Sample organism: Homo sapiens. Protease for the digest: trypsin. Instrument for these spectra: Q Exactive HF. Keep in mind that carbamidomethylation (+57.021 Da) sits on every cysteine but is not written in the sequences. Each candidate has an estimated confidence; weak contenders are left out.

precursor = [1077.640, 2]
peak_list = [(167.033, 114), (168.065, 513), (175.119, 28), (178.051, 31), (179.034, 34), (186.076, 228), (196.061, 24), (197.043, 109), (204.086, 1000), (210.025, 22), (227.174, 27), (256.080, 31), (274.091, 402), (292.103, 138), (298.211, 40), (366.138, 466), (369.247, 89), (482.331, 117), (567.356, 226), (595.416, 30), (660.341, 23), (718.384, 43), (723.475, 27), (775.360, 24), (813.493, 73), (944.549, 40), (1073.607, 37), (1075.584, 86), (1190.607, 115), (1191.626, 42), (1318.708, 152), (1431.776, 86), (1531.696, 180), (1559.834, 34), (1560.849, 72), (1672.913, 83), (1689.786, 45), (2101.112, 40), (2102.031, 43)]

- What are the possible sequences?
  {"ALLALLQLKDFDFVPPVVR": 0.99}

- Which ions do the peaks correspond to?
  175.119 y1
298.211 b3
369.247 b4
482.331 b5
567.356 y5
595.416 b6
723.475 b7
813.493 y7
1075.584 y9
1190.607 y10
1318.708 y11
1431.776 y12
1559.834 y13
1672.913 y14

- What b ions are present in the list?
  b3, b4, b5, b6 and b7.

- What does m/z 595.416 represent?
  The ion at m/z 595.416 is b6, corresponding to the first 6 residues (ALLALL), charge 1+.

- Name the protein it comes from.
  Complement C3 (C3, P01024), residues 1236 to 1254.

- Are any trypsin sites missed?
  The count is 1, after K9.